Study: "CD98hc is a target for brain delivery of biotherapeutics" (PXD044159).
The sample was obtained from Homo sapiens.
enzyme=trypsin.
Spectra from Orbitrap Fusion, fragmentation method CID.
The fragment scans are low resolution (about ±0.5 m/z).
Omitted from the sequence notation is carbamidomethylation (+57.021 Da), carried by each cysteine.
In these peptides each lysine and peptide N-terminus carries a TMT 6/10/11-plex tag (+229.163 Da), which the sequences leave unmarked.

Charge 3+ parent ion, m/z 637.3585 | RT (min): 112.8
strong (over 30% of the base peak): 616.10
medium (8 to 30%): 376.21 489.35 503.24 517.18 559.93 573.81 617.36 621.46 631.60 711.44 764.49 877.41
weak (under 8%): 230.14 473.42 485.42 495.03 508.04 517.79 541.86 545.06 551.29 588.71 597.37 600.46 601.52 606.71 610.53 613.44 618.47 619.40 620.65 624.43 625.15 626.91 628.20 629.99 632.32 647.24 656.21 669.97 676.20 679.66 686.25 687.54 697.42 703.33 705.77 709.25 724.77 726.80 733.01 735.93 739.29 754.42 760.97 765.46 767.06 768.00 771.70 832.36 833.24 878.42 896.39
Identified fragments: 376.21 [y1]; 489.35 [y2]; 517.18 [b6 2+]; 573.81 [b7 2+]; 617.36 [y3]; 618.47 [y3 isotope]; 631.60 [precursor-H2O 3+]; 647.24 [b8 2+]; 711.44 [b9 2+]; 764.49 [y4]; 765.46 [y4 isotope]; 877.41 [y5]; 896.39 [b5]
Peptide: LENM[Oxidation]YHLFQLK
Certainty: 0.99
PTMs: oxidation on M4 | Calculated mass: 1909.0537 Da | Cleavages seen: 6 of 10 | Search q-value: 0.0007 | Protein: Spectrin beta chain, erythrocytic (SPTB, P11277) | Residues the ladder does not order: L1-Y5